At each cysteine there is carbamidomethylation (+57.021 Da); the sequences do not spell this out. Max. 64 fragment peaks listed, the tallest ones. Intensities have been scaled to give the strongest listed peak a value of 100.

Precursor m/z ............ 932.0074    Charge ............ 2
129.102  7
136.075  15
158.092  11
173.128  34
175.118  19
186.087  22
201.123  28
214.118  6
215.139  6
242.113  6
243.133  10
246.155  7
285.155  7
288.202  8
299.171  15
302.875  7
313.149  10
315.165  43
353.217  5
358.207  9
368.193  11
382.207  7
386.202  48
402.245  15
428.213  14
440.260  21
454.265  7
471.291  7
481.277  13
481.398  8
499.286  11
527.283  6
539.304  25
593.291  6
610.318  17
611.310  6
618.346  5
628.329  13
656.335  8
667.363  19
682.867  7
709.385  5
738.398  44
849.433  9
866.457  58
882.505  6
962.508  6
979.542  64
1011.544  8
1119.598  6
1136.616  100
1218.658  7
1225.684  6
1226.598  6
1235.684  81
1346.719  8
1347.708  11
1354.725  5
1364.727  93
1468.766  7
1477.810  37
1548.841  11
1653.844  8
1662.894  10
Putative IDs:
1. TVNALEIE[Methyl]LQAQHNLR 90%
PTMs: methylation on E8; Formula: C80H135N25O26; Precursor mass error: -0.4 ppm; Intensity explained: 75%; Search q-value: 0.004; Observed mass: 1862.000 Da
Peak annotations:
- 1364.73: y11
- 1235.68: y10
- 979.54: y8
- 866.46: y7
- 386.20: b4
- 738.40: y6
- 315.17: b3
- 1477.81: y12
- 173.13: a2
- 201.12: b2
- 539.30: y4
- 186.09: internal NA
- 175.12: y1
- 667.36: y5
- 610.32: b6-H2O
- 299.17: internal NAL
- 402.25: y3
- 428.21: internal NALE
- 628.33: b6
- 481.28: b5-H2O
- 1347.71: y11-NH3
- 1548.84: y13
- 158.09: y1-NH3
- 368.19: b4-H2O
- 499.29: b5
- 243.13: internal LE
- 1662.89: y14
- 358.21: a4
- 849.43: y7-NH3
- 1346.72: y11-H2O
- 288.20: y2
- 471.29: a5
- 682.87: y11++
- 285.16: internal VNA
- 1218.66: y10-NH3
- 962.51: y8-NH3
- 214.12: internal VN
- 215.14: internal LE-CO
- 618.35: y10++

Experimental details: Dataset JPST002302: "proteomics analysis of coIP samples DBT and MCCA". The specimen is from Mus musculus. Experimental condition: treatment: anti-MCCA antibody pull-down. Digested with trypsin. Instrument: Q Exactive, HCD.